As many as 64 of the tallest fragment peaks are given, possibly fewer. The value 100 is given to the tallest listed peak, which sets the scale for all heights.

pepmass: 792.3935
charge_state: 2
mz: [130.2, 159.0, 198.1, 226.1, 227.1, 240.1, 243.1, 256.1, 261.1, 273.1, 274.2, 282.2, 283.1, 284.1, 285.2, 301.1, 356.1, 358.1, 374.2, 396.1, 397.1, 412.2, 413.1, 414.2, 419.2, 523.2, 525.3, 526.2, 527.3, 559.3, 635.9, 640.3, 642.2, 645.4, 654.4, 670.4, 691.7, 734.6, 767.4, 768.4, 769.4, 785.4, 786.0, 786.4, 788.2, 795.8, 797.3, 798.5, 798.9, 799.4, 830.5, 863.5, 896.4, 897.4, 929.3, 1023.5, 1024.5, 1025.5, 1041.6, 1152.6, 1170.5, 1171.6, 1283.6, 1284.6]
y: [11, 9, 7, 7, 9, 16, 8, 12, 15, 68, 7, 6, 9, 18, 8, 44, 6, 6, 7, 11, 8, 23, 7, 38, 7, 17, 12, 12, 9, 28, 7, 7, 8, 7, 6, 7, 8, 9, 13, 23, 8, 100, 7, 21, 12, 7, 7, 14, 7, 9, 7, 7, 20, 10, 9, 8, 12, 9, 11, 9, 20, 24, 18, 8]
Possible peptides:
1) NWLEQQPEGQLNK, 99%
Modified residues: none
Theoretical neutral mass: 1582.7740 Da
Mass error: -1.0 ppm
Bond coverage: 8 of 12
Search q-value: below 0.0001
Taxon: Trichodesmium erythraeum
Measured neutral mass: 1582.772 Da
Fragment annotation:
m/z 785.4: y7
m/z 273.1: a2
m/z 301.1: b2
m/z 414.2: b3
m/z 559.3: y5
m/z 768.4: y7-NH3
m/z 896.4: b7
m/z 1170.5: y10
m/z 1283.6: y11
m/z 284.1: b2-NH3
m/z 261.1: y2
m/z 767.4: y7-H2O
m/z 525.3: b4-H2O
m/z 1024.5: y9-NH3
m/z 1041.6: y9
m/z 396.1: b3-H2O
m/z 897.4: b7 iso1
m/z 283.1: b2-H2O
m/z 1025.5: b8
m/z 1152.6: y10-H2O
m/z 799.4: b6
m/z 159.0: imm W
m/z 1284.6: y11 iso1
m/z 243.1: y2-H2O
m/z 769.4: y7-NH3 iso1
m/z 1023.5: y9-H2O
m/z 374.2: y3
m/z 670.4: y6-H2O
m/z 654.4: b5-NH3

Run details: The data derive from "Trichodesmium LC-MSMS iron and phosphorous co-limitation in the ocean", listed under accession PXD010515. This sample is of Trichodesmium erythraeum IMS101 origin. Recorded for this sample: strain: IMS101. Protein digestion was performed with trypsin. Tandem mass spectra were obtained on Orbitrap Fusion. The fragment scans are low resolution (about ±0.5 m/z).